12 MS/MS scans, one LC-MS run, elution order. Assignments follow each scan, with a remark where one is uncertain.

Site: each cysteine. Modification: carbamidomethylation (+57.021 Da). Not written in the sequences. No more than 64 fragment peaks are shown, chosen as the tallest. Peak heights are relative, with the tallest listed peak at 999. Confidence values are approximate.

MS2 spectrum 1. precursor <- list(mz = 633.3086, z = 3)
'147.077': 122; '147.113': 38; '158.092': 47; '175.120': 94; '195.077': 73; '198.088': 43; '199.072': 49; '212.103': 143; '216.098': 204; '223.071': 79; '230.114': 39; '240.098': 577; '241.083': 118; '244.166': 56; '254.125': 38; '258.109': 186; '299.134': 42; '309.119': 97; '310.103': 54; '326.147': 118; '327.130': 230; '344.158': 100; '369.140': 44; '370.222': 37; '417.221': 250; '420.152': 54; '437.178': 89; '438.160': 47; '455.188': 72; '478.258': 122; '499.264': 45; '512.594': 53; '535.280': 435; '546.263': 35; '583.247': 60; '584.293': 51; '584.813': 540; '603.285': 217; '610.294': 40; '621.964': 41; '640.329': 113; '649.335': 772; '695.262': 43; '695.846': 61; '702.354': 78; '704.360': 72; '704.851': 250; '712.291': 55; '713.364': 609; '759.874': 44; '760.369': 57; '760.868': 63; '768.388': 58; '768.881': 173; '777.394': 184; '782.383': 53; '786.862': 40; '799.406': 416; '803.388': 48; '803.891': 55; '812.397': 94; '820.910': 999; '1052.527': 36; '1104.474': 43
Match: EQSQQEVNRPVGEGGAGR, firm
Cleavages seen: 13 of 17 | Source protein: Elastin microfibril interfacer 1b (emilin1a, A0A671VRH8) | Position in protein: 188-205 | Neutral mass: 1896.904 Da
Fragment ions: 820.910 is y16²⁺ | 649.335 is y13²⁺ | 713.364 is y14²⁺ | 240.098 is b2-H2O | 584.813 is y12²⁺ | 535.280 is y11²⁺ | 799.406 is y9 | 417.221 is y5 | 704.851 is y14-NH3²⁺ | 327.130 is b3-H2O | 603.285 is y7 | 216.098 is int. QS | 258.109 is b2 | 777.394 is y15²⁺ | 768.881 is y15-NH3²⁺ | 478.258 is y10²⁺ | 241.083 is b2-NH3 | 326.147 is int. QSQ-H2O | 640.329 is y13-H2O²⁺ | 344.158 is int. QSQ | 175.120 is y1 | 812.397 is y16-NH3²⁺ | 702.354 is y8 | 704.360 is y14-H2O²⁺ | 455.188 is b4-H2O | 583.247 is b5-H2O | 768.388 is y15-H2O²⁺ | 712.291 is b6-H2O | 782.383 is y9-NH3 | 158.092 is y1-NH3 | 499.264 is int. EVNR | 198.088 is int. QS-H2O | 230.114 is a2 | 370.222 is int. VNR | 1052.527 is y11-NH3 | 546.263 is y6

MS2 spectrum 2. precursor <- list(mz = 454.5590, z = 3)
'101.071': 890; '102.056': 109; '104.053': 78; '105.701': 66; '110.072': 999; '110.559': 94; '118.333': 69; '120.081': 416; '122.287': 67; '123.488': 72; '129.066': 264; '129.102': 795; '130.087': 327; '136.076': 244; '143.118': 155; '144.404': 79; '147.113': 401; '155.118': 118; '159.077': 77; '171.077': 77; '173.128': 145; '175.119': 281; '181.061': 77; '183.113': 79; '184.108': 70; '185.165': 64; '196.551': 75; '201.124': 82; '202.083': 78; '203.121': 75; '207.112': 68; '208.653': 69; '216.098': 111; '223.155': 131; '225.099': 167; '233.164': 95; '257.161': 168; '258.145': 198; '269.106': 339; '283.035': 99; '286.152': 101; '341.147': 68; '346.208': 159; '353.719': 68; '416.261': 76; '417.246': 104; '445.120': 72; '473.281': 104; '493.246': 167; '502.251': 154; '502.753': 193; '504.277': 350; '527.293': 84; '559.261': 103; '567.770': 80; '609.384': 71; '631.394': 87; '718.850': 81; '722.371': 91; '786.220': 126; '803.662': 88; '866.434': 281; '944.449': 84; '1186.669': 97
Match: GAVMHSFQSAAQK, firm
Cleavages seen: 8 of 12 | Source protein: Methionine--tRNA ligase, cytoplasmic (MARS1, A0A671Y775) | Position in protein: 173-185 | Neutral mass: 1360.655 Da
Fragment ions: 110.072 is imm(H) | 101.071 is a2 | 129.102 is y1-H2O | 120.081 is imm(F) | 147.113 is y1 | 504.277 is y5 | 269.106 is int. MH | 130.087 is y1-NH3 | 866.434 is y8 | 129.066 is b2 | 258.145 is y2-NH3 | 502.753 is y9²⁺+i | 257.161 is y2-H2O | 493.246 is y9-H2O²⁺ | 225.099 is int. HS | 346.208 is y3 | 502.251 is y9²⁺ | 216.098 is int. QS | 417.246 is y4 | 559.261 is y10-NH3²⁺ | 567.770 is y10²⁺ | 104.053 is imm(M) | 159.077 is int. SA

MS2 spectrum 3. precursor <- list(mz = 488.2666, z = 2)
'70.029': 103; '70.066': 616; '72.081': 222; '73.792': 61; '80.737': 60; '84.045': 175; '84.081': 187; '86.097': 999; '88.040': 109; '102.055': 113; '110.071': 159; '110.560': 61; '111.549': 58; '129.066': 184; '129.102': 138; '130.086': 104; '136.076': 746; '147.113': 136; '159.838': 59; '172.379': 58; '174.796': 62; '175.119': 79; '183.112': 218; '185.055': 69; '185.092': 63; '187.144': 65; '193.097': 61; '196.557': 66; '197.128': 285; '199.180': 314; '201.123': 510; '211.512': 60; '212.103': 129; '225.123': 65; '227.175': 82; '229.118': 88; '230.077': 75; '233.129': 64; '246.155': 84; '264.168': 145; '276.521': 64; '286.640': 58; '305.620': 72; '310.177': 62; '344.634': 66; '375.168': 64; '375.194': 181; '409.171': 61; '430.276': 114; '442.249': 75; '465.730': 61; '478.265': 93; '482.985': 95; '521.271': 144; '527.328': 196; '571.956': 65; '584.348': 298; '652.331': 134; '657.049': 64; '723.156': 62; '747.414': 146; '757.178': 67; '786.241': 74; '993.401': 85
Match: EVYGPALAR, firm
Cleavages seen: 6 of 8 | Source protein: Alpha-aminoadipic semialdehyde synthase, mitochondrial (AASS, A0A671V437) | Position in protein: 971-979 | Neutral mass: 974.519 Da
Fragment ions: 86.097 is imm(L/I) | 136.076 is imm(Y) | 70.066 is imm(P) | 201.123 is a2 | 584.348 is y6 | 72.081 is imm(V) | 527.328 is y5 | 84.045 is imm(E-H2O) | 747.414 is y7 | 264.168 is y5²⁺ | 430.276 is y4 | 102.055 is a1 | 229.118 is b2 | 246.155 is y2 | 175.119 is y1

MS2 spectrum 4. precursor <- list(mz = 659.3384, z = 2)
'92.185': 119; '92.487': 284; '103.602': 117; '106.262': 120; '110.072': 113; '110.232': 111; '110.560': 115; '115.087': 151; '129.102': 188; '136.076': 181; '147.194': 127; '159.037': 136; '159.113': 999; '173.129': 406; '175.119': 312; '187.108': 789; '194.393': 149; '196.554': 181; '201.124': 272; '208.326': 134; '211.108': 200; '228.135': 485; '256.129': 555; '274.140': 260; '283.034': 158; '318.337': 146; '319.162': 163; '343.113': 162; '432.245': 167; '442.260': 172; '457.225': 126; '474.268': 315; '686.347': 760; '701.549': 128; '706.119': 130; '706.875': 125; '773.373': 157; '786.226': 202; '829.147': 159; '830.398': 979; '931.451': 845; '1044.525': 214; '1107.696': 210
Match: SVSLTGSPDAVER, firm
Cleavages seen: 8 of 12 | Source protein: KH-type splicing regulatory protein (KHSRP, A0A671TKQ4) | Position in protein: 129-141 | Neutral mass: 1316.662 Da
Fragment ions: 159.113 is a2 | 830.398 is y8 | 931.451 is y9 | 187.108 is b2 | 686.347 is y6 | 256.129 is b3-H2O | 173.129 is int. SL-CO | 474.268 is y4 | 175.119 is y1 | 201.124 is int. SL | 274.140 is b3 | 1044.525 is y10 | 773.373 is y7 | 457.225 is y9-H2O²⁺

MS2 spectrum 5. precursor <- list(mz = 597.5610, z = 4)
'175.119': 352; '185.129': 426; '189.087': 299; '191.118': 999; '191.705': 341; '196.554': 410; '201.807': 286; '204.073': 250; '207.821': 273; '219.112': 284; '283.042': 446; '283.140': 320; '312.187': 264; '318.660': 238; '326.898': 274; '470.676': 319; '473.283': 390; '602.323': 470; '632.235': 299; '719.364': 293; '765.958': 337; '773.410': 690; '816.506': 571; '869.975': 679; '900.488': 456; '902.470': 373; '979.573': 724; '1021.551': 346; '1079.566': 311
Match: AFDSDIHTLRPHPGQIEVAQR, good
Cleavages seen: 6 of 20 | Source protein: Histidine ammonia-lyase (HAL, A0A671U271) | Position in protein: 377-397 | Neutral mass: 2386.215 Da
Fragment ions: 191.118 is a2 | 869.975 is y15²⁺ | 602.323 is y5 | 900.488 is y8 | 473.283 is y4 | 175.119 is y1 | 283.140 is int. PGQ | 219.112 is b2

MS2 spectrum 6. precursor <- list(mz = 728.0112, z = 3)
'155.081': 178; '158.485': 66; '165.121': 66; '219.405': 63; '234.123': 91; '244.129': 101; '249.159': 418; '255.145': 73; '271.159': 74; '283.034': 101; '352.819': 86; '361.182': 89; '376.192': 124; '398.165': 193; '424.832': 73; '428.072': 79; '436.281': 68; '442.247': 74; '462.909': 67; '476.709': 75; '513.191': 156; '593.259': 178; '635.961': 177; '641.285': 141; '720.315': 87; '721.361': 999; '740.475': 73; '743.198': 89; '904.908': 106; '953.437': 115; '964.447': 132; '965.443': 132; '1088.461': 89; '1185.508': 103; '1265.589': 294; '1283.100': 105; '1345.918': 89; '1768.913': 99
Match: YIPGGADDKPGFGADPFTGSGR, good
Cleavages seen: 6 of 21 | Source protein: Phospholipase A2-activating protein (PLAA, A0A671YXC1) | Position in protein: 476-497 | Neutral mass: 2181.012 Da
Fragment ions: 721.361 is y7 | 249.159 is a2 | 1265.589 is y13 | 398.165 is int. PGGAD | 155.081 is int. PG | 635.961 is y20³⁺ | 513.191 is int. PGGADD | 965.443 is y10+i | 964.447 is y10 | 376.192 is y4 | 953.437 is y20²⁺ | 904.908 is y19²⁺ | 244.129 is int. DK | 361.182 is y7²⁺

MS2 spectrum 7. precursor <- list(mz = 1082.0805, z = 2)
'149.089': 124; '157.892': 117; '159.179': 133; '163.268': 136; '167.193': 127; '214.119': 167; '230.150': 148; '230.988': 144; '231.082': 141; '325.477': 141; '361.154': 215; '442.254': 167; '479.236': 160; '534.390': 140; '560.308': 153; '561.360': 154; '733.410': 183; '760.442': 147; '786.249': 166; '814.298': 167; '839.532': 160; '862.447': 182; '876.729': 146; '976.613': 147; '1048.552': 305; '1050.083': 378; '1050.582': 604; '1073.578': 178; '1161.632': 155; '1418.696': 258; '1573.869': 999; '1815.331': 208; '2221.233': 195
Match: VGGM[+15.9949]TKPTTLISVEGDTVTLK, good
Cleavages seen: 8 of 20 | Neutral mass: 2162.146 Da
Fragment ions: 1573.869 is y15 | 1050.582 is p-CH4SO²⁺+i | 1050.083 is p-CH4SO²⁺ | 1048.552 is y10 | 361.154 is b4 | 733.410 is y7 | 862.447 is y8 | 1073.578 is p-NH3²⁺ | 214.119 is b3 | 1161.632 is y11 | 561.360 is y5

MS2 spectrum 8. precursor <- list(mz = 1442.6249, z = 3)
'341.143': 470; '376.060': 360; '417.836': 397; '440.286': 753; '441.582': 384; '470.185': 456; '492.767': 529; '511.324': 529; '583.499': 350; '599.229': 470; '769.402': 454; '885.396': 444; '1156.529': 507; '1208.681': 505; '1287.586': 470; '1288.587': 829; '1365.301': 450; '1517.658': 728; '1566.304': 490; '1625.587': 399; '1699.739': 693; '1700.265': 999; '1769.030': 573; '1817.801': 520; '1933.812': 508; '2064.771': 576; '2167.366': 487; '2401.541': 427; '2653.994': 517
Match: EAEPNEEEPGGGDRGPEVQATTEETAQETMEEEEEAPVPK, tentative
Neutral mass: 4324.853 Da
Fragment ions: 1288.587 is y23²⁺ | 440.286 is y4 | 1517.658 is y13 | 1699.739 is y32²⁺ | 511.324 is y5 | 1817.801 is y16 | 1156.529 is y10 | 341.143 is int. EPN | 599.229 is int. PNEEE | 1287.586 is y11 | 470.185 is int. EPNE | 769.402 is y7

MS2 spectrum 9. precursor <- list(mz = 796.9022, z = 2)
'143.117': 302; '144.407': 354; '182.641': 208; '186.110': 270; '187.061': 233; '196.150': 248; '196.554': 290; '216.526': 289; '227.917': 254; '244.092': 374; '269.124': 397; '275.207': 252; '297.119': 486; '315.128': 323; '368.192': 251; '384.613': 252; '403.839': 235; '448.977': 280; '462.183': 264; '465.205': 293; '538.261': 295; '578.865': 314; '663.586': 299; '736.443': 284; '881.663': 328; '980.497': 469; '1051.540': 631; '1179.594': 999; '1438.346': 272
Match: ENAVQATELVSFER, good
Cleavages seen: 6 of 13 | Neutral mass: 1591.790 Da
Fragment ions: 1179.594 is y10 | 1051.540 is y9 | 297.119 is b3-H2O | 980.497 is y8 | 244.092 is b2 | 315.128 is b3 | 538.261 is y4

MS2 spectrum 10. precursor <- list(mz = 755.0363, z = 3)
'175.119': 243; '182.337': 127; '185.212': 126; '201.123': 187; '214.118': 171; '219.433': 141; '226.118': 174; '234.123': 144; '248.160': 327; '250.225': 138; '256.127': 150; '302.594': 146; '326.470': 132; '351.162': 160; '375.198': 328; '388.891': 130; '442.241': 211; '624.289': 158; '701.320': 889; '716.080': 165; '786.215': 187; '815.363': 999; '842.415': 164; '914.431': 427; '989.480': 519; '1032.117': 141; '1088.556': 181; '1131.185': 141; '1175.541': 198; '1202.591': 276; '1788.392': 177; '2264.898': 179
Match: VAGHSLGYGFVNFVNPNDAER, good
Cleavages seen: 9 of 20 | Source protein: ELAV-like protein (ELAVL1, A0A671TY45) | Position in protein: 74-94 | Neutral mass: 2262.087 Da
Fragment ions: 815.363 is y7 | 701.320 is y6 | 989.480 is b10 | 914.431 is y8 | 375.198 is y3 | 1202.591 is b12 | 175.119 is y1 | 1175.541 is y10 | 201.123 is int. SL | 1088.556 is b11 | 214.118 is int. VN | 842.415 is b9 | 351.162 is y6²⁺

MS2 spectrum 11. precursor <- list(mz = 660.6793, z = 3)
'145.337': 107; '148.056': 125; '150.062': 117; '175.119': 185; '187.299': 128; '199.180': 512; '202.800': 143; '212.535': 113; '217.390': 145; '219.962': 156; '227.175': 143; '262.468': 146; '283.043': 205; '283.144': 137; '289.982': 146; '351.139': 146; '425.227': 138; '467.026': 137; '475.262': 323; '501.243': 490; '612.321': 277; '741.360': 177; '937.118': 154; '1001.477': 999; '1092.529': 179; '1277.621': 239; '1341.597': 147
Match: LLSELFYLPYEHGATAR, good
Cleavages seen: 7 of 16 | Source protein: protein O-GlcNAcase (ogal, A0A671TJV9) | Position in protein: 380-396 | Neutral mass: 1979.016 Da
Fragment ions: 1001.477 is y9 | 199.180 is a2 | 501.243 is y9²⁺ | 475.262 is y5 | 612.321 is y6 | 1277.621 is y11 | 175.119 is y1 | 741.360 is y7 | 227.175 is b2

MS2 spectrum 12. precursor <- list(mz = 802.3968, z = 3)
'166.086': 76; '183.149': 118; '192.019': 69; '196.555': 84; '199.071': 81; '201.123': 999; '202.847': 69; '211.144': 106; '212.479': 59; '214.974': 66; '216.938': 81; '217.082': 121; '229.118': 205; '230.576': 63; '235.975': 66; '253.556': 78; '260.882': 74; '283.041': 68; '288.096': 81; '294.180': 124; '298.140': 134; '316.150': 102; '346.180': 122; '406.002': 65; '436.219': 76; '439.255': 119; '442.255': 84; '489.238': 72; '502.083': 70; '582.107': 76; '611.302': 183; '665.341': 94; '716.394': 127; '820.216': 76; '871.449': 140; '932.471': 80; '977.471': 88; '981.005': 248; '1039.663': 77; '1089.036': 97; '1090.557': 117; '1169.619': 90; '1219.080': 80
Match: DLSEPLIDHSEGQLFLSETFK, good
Cleavages seen: 8 of 20 | Source protein: Cysteine sulfinic acid decarboxylase (CSAD, A0A671XDK7) | Position in protein: 42-62 | Neutral mass: 2404.169 Da
Fragment ions: 201.123 is a2 | 981.005 is y17²⁺ | 229.118 is b2 | 611.302 is y5 | 871.449 is y7 | 298.140 is b3-H2O | 294.180 is y2 | 217.082 is int. SE | 439.255 is int. PLID | 183.149 is int. PL-CO | 211.144 is int. PL | 316.150 is b3 | 1089.036 is y19²⁺ | 1169.619 is y10 | 199.071 is int. SE-H2O | 932.471 is y16²⁺

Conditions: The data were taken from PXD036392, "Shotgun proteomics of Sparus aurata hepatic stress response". Species: Sparus aurata. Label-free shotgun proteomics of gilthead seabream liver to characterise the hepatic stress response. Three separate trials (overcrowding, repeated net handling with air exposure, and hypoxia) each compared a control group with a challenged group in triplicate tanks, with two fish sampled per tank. Experimental condition: material: liver; trial: overcrowding; time: 54 days. Digest: trypsin. Instrument: Q Exactive.